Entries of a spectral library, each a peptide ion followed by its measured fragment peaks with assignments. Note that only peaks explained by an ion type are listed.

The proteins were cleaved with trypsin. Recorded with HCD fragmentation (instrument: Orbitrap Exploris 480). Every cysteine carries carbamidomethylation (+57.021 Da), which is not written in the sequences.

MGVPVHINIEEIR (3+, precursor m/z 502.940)
- 1122.619=7 y9
- 1023.550=29 y8
- 1006.529=2 y8-NH3
- 886.493=49 y7
- 773.408=52 y6
- 688.385=15 y12++
- 674.395=3 internal PVHINI
- 659.367=8 y5
- 610.339=100 y10++
- 601.832=7 y10-H2O++ isotope
- 601.335=6 y10-H2O++
- 561.814=10 y9++
- 561.312=4 internal PVHIN
- 546.283=11 y4
- 512.279=81 y8++
- 447.269=6 internal PVHI
- 417.242=8 y3
- 407.227=2 y10+++
- 334.185=19 internal PVH
- 288.201=25 y2
- 288.137=12 b3
- 260.142=4 a3
- 254.149=5 internal GVP
- 251.147=8 internal HI
- 237.133=5 internal VH
- 223.153=7 internal HI-CO
- 197.127=8 internal VP
- 189.068=55 b2
- 175.117=9 y1
- 169.132=18 internal VP-CO
- 161.073=8 a2
- 157.096=3 internal GV
- 129.101=9 internal GV-CO
How sure: 0.99

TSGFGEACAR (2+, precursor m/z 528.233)
- 954.400=12 y9
- 867.370=77 y8
- 810.353=26 y7
- 663.283=100 y6
- 606.265=15 y5
- 519.226=4 p-H2O++
- 477.220=32 y4
- 425.186=6 y8-H2O++
- 406.184=7 y3
- 405.681=5 y7++
- 292.128=4 internal SGF
- 246.156=4 y2
- 246.106=15 b3
- 228.096=29 b3-H2O
- 205.097=8 internal GF
- 201.086=5 internal EA
- 189.086=32 b2
- 183.075=6 internal EA-H2O
- 177.101=19 internal GF-CO
- 175.118=10 y1
- 173.091=7 internal EA-CO
- 171.076=17 b2-H2O
- 161.091=43 a2
- 145.060=5 internal SG
- 120.080=34 F immonium
How sure: 0.99